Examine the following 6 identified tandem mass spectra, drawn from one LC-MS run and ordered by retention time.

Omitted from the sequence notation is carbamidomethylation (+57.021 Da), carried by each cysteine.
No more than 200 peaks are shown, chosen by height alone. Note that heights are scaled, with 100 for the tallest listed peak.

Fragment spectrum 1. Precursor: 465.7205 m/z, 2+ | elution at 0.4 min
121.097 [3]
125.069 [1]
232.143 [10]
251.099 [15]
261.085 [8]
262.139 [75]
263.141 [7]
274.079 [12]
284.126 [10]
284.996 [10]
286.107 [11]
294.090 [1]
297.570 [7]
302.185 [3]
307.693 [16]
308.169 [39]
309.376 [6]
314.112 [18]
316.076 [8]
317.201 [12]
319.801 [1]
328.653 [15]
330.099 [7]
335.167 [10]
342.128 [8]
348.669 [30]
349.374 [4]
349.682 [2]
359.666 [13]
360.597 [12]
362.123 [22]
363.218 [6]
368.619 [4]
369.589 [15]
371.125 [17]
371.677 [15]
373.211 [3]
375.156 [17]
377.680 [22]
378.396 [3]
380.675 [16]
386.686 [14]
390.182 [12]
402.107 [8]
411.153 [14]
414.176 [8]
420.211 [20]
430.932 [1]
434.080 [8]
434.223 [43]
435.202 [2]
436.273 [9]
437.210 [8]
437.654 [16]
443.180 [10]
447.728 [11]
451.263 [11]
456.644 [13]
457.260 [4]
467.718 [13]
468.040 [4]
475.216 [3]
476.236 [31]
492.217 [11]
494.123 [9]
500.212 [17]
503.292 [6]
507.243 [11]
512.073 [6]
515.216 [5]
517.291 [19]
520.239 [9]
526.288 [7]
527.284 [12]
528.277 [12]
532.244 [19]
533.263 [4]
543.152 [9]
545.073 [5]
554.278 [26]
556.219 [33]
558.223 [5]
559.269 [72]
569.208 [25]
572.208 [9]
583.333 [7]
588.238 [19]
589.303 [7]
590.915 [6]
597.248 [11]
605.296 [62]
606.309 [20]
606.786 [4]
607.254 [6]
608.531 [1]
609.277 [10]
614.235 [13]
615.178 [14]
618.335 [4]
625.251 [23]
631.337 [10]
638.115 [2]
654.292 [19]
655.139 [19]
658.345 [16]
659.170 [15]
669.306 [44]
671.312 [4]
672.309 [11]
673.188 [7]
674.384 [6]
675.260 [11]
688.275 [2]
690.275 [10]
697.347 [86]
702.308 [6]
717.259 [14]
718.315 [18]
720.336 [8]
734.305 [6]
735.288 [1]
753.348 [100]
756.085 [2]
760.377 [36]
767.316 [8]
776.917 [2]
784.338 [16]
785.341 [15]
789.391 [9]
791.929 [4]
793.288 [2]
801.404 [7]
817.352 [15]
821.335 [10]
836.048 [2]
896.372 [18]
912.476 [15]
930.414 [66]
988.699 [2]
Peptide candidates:
- LGHM[Oxidation]VDDK	very likely, 90%
Calculated monoisotopic mass: 929.4277 Da
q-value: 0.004
Order not fixed by the main ion series: none
Labelled peaks:
262.139 y2
476.236 y4
380.675 y6 2+
817.352 y7
308.169 b3
554.278 b5
669.306 b6
784.338 b7
348.669 y6-CH4SO 2+
720.336 b7-CH4SO
263.141 y2 iso1
785.341 b7 iso1

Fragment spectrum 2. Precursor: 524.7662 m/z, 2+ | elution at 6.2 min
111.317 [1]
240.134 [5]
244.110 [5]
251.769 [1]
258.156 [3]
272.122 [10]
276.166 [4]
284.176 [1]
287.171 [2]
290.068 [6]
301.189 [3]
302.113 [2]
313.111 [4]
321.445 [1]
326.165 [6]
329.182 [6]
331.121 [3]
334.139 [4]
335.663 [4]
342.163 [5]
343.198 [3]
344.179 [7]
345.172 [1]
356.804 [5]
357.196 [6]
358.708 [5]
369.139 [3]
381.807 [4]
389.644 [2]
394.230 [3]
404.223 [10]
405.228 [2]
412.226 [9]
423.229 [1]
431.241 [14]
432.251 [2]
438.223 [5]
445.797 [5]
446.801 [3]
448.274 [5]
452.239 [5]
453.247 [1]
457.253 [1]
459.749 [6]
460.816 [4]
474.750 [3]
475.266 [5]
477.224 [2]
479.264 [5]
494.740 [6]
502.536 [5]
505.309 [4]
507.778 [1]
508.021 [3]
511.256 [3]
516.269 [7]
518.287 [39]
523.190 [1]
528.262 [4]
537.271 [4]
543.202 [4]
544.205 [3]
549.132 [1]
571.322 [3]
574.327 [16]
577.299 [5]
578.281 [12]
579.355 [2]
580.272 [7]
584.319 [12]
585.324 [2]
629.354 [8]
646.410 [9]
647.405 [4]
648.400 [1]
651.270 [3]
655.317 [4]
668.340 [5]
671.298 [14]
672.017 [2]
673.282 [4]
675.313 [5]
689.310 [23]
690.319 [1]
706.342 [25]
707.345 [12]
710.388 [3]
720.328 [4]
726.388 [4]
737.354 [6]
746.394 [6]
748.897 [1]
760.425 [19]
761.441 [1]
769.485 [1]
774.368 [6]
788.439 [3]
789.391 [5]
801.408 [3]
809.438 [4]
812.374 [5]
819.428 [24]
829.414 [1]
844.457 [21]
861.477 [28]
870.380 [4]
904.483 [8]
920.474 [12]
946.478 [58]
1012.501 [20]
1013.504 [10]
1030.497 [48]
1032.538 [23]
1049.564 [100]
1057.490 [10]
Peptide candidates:
- QTIQTNSEK	very likely, 90%
Calculated monoisotopic mass: 1047.5197 Da
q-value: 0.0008
Order not fixed by the main ion series: T5-K9
Labelled peaks:
578.281 y5
706.342 y6
819.428 y7
920.474 y8
343.198 b3
345.172 y3-H2O
689.310 y6-NH3
801.408 y7-H2O
668.340 b6-H2O
690.319 y6-NH3 iso1
707.345 y6 iso1

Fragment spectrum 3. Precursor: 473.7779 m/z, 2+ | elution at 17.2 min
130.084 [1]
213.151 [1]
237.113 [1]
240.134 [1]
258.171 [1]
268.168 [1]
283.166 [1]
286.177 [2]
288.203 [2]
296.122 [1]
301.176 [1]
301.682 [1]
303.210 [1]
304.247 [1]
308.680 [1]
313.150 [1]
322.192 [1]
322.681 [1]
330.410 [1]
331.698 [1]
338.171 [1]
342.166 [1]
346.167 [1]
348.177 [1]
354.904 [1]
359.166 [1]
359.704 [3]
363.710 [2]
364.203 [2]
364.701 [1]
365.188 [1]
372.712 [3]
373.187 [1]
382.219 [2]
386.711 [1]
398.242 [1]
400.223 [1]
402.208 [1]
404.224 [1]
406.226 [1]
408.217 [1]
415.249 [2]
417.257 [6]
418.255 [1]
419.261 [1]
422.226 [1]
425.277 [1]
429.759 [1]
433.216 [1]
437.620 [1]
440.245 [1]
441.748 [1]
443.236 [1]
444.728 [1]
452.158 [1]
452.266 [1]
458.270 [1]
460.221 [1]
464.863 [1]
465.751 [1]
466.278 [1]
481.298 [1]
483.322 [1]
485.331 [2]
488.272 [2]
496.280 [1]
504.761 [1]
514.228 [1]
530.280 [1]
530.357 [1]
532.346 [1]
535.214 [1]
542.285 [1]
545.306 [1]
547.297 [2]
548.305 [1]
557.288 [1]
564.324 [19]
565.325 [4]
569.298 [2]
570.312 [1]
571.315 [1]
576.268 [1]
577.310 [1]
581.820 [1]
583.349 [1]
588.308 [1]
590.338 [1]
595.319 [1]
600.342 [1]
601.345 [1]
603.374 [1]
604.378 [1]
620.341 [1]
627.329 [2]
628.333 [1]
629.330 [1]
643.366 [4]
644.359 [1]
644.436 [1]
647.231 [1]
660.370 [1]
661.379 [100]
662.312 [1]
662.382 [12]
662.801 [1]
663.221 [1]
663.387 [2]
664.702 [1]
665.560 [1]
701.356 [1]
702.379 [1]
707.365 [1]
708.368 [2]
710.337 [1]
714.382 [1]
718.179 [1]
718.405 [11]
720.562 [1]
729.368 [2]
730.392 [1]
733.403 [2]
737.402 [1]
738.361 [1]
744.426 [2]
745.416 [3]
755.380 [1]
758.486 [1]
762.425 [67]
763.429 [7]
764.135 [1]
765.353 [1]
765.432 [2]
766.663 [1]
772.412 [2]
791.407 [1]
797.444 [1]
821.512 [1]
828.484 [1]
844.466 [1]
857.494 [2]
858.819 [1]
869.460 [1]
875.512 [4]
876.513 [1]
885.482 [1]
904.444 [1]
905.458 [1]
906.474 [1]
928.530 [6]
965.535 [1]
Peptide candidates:
- AITPFNKR	near certain, 99%
Calculated monoisotopic mass: 945.5396 Da
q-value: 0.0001
Order not fixed by the main ion series: K7-R8
Labelled peaks:
303.210 y2
417.257 y3
564.324 y4
661.379 y5
762.425 y6
875.512 y7
286.177 b3
547.297 y4-NH3
644.359 y5-NH3
322.681 y5-NH3 2+
372.712 y6-H2O 2+
857.494 y7-H2O
268.168 b3-H2O
460.221 internal-TPFN
548.305 y4-NH3 iso1
565.325 y4 iso1
662.382 y5 iso1
663.387 y5 iso2
763.429 y6 iso1
876.513 y7 iso1

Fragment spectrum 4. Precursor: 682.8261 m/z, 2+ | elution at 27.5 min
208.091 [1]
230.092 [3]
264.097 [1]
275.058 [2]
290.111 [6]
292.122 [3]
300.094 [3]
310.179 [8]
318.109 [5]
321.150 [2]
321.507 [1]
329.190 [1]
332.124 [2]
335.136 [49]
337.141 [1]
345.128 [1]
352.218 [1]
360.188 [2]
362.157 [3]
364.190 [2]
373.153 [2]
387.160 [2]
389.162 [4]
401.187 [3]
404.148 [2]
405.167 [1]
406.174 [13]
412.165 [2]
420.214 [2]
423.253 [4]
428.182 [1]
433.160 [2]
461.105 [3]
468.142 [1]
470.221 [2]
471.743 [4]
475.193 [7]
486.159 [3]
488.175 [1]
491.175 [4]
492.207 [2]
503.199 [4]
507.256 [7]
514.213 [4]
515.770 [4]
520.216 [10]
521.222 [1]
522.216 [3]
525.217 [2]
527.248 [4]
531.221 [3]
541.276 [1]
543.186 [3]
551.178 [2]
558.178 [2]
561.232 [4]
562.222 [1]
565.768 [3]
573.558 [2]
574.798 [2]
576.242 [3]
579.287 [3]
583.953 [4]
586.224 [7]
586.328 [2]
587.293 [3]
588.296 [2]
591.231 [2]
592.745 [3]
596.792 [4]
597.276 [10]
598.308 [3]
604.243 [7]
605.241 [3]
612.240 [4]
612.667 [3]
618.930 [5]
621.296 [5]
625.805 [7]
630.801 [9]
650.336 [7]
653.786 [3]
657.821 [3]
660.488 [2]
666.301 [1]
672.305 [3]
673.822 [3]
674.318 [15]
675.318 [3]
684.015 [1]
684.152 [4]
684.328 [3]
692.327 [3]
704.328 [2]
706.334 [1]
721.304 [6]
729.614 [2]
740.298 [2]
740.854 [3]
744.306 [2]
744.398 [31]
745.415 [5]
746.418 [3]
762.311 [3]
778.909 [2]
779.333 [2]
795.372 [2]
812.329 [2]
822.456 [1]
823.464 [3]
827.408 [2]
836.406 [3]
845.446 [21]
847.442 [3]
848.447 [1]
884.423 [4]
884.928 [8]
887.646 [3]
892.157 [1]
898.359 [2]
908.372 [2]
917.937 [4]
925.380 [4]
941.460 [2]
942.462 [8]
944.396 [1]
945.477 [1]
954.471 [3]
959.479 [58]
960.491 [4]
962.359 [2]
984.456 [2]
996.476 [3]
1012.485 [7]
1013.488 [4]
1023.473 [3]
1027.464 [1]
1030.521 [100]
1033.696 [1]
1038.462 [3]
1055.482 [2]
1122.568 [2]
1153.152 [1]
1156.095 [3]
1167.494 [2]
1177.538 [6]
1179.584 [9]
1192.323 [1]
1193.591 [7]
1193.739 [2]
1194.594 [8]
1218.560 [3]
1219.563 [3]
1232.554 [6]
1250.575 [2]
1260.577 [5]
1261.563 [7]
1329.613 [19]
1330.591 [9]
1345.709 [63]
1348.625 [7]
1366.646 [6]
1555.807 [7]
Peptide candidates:
- NGYANTASYLYK	near certain, 99%
Calculated monoisotopic mass: 1363.6408 Da
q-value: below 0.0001
Order not fixed by the main ion series: A7-S8
Labelled peaks:
310.179 y2
423.253 y3
586.328 y4
744.398 y6
845.446 y7
959.479 y8
1030.521 y9
515.770 y9 2+
1193.591 y10
625.805 y11 2+
335.136 b3
406.174 b4
520.216 b5
779.333 b8
1055.482 b10
1218.560 b11
364.190 y6-NH3 2+
941.460 y8-H2O
942.462 y8-NH3
471.743 y8-NH3 2+
507.256 y9-NH3 2+
318.109 b3-NH3
503.199 b5-NH3
604.243 b6-NH3
762.311 b8-NH3
925.380 b9-NH3
1038.462 b10-NH3
673.822 prec-H2O 2+
674.318 prec-NH3 2+
527.248 internal-SYLY
521.222 b5 iso1
605.241 b6-NH3 iso1
960.491 y8 iso1
1194.594 y10 iso1
1219.563 b11 iso1

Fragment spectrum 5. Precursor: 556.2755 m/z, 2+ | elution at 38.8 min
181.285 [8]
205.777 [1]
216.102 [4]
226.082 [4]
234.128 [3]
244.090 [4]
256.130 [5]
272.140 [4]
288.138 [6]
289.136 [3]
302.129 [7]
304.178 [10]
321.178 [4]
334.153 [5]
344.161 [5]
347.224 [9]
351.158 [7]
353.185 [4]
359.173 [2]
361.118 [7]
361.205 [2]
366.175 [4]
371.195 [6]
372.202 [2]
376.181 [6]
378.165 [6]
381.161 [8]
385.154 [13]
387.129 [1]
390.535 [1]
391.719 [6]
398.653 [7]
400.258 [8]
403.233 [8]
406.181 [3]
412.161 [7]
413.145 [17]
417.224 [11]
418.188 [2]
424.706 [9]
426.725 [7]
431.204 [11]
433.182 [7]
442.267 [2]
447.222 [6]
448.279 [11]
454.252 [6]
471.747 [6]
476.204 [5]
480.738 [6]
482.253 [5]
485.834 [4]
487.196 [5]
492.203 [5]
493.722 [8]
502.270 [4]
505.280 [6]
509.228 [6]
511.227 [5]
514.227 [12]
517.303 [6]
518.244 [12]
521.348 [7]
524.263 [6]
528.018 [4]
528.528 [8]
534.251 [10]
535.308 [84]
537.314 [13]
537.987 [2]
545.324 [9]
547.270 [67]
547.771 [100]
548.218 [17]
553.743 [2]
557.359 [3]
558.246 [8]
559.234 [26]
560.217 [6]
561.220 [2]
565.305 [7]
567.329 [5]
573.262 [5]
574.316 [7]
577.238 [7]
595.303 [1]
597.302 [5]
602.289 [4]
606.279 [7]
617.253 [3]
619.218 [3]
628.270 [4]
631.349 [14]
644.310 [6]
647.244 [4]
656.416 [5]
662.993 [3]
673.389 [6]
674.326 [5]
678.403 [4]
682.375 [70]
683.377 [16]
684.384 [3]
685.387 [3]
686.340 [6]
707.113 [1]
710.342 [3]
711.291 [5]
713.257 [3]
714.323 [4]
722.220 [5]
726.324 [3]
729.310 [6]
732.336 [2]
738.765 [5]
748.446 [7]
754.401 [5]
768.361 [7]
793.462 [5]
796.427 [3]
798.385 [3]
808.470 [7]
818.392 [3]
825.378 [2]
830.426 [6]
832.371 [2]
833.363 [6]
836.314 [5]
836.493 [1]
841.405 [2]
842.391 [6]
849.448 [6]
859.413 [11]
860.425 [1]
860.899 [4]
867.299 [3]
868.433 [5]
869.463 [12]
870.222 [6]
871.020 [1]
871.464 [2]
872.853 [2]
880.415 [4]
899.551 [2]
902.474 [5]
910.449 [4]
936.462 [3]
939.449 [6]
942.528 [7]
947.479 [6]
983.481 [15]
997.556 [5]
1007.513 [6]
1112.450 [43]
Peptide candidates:
- QDWFSTLSK	near certain, 99%
Calculated monoisotopic mass: 1110.5346 Da
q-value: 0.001
Order not fixed by the main ion series: L7-K9
Labelled peaks:
347.224 y3
448.279 y4
535.308 y5
682.375 y6
983.481 y8
244.090 b2
577.238 b4
517.303 y5-H2O
226.082 b2-H2O
412.161 b3-H2O
413.145 b3-NH3
559.234 b4-H2O
560.217 b4-NH3
647.244 b5-NH3
547.270 prec-H2O 2+
334.153 internal-WF
561.220 b4-NH3 iso1
683.377 y6 iso1
684.384 y6 iso2
685.387 y6 iso3

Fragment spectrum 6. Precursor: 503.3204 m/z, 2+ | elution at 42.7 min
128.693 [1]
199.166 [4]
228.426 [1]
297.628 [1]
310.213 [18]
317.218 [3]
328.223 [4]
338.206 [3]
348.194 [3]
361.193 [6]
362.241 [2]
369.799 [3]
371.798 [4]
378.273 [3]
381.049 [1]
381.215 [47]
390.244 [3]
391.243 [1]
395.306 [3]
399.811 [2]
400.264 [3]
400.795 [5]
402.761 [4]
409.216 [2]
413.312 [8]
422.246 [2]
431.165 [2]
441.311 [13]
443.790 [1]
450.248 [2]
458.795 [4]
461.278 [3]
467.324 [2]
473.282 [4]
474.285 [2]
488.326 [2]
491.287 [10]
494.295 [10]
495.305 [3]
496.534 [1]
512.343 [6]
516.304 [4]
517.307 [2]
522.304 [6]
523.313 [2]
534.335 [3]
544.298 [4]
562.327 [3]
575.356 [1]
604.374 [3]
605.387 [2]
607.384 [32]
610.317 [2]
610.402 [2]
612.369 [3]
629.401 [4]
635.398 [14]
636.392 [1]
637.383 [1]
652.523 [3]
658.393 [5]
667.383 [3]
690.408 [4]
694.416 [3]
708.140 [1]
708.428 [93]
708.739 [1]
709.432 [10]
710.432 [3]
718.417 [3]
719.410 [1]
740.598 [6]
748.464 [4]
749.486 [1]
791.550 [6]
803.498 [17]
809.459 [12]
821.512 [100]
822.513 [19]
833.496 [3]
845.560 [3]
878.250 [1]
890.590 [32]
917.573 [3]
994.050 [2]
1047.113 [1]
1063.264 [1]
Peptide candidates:
- AILTLIYAK	near certain, 99%
Calculated monoisotopic mass: 1004.6270 Da
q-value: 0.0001
Order not fixed by the main ion series: A1-I2, Y7-K9
Labelled peaks:
381.215 y3
494.295 y4
607.384 y5
708.428 y6
821.512 y7
512.343 b5
690.408 y6-H2O
803.498 y7-H2O
917.573 y8-NH3
458.795 y8-H2O 2+
310.213 internal-ILT-H2O
328.223 internal-ILT
348.194 internal-IYA
461.278 internal-LIYA
491.287 internal-TLIY
709.432 y6 iso1
710.432 y6 iso2
822.513 y7 iso1

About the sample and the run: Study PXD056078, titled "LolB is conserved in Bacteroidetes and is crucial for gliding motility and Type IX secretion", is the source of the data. Organism(s): Flavobacterium johnsoniae. Protein cleavage by trypsin. MS instrument: timsTOF Pro.